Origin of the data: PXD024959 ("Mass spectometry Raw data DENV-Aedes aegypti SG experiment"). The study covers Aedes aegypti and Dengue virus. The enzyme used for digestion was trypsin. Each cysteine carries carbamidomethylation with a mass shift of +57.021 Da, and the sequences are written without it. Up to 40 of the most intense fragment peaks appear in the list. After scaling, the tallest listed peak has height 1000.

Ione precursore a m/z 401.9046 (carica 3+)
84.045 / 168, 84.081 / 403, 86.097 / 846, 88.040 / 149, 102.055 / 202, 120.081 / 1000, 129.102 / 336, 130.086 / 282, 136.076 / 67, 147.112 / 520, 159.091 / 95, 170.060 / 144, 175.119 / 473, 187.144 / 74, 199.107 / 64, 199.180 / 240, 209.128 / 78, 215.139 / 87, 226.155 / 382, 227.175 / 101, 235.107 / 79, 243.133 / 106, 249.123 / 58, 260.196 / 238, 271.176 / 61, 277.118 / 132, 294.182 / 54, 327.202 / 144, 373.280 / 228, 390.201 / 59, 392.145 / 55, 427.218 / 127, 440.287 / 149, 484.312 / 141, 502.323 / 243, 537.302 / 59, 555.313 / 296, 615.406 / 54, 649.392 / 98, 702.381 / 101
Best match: KPTLDFELIK, 99%
Calculated mass: 1202.6911 Da
Matched intensity: 87%
Backbone bonds with an ion: 8 of 9
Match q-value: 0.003
Measured neutral mass: 1202.692 Da
Residues the ladder does not order: K1-P2
What each peak is:
m/z 84.045: imm(E-H2O)
m/z 84.081: imm(K-NH3)
m/z 86.097: imm(L/I)
m/z 88.040: imm(D)
m/z 102.055: imm(E)
m/z 120.081: imm(F)
m/z 129.102: y1-H2O
m/z 130.086: y1-NH3
m/z 147.112: y1
m/z 187.144: y3(2+)
m/z 199.107: internal-PT
m/z 199.180: internal-LI-CO
m/z 209.128: b2-NH3
m/z 215.139: internal-TL
m/z 226.155: b2
m/z 227.175: internal-LI
m/z 243.133: internal-EL
m/z 249.123: internal-FE-CO
m/z 260.196: y2
m/z 277.118: internal-FE
m/z 327.202: b3
m/z 373.280: y3
m/z 390.201: internal-FEL
m/z 392.145: internal-DFE
m/z 427.218: internal-PTLD
m/z 440.287: b4
m/z 484.312: y4-H2O
m/z 502.323: y4
m/z 537.302: b5-H2O
m/z 555.313: b5
m/z 649.392: y5
m/z 702.381: b6